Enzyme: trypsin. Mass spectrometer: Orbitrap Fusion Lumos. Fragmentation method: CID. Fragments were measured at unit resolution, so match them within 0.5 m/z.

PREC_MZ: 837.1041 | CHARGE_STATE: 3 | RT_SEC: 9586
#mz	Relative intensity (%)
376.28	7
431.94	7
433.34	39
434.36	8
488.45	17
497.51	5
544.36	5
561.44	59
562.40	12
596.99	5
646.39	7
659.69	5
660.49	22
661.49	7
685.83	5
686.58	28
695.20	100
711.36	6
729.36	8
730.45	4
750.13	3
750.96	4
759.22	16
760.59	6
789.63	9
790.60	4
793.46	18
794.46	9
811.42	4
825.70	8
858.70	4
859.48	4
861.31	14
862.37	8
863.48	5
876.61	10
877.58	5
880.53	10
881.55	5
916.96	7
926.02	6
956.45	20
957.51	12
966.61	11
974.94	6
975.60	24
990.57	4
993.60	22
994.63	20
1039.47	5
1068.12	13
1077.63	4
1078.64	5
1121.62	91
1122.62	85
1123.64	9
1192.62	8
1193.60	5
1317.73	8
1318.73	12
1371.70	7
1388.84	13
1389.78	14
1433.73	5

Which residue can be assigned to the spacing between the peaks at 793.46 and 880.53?
Between the peaks lies a gap of 87.07, matching serine (S), for which the residue mass is 87.03.

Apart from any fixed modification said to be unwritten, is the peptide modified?
Yes, modified as follows: a TMT 6/10/11-plex tag on the N-terminus and a TMT 6/10/11-plex tag on K18.

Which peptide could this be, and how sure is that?
[TMT6plex]-ETWFSLQPVDSNSEVQGK[TMT6plex]
Posterior probability: 0.99

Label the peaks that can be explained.
376.28 [y1], 433.34 [y2], 434.36 [y2 iso1], 544.36 [y3-NH3], 561.44 [y3], 562.40 [y3 iso1], 596.99 [y9++], 660.49 [y4], 661.49 [y4 iso1], 695.20 [y11++], 750.13 [y12-H2O++], 759.22 [y12++], 760.59 [b11++], 789.63 [y5], 790.60 [y5 iso1], 793.46 [b4], 794.46 [b4 iso1], 861.31 [b13++], 876.61 [y6], 877.58 [y6 iso1], 880.53 [b5], 881.55 [b5 iso1], 974.94 [b15++], 990.57 [y7], 993.60 [b6], 1077.63 [y8], 1121.62 [b7], 1192.62 [y9], 1193.60 [y9 iso1], 1317.73 [b9], 1388.84 [y11], 1389.78 [y11 iso1]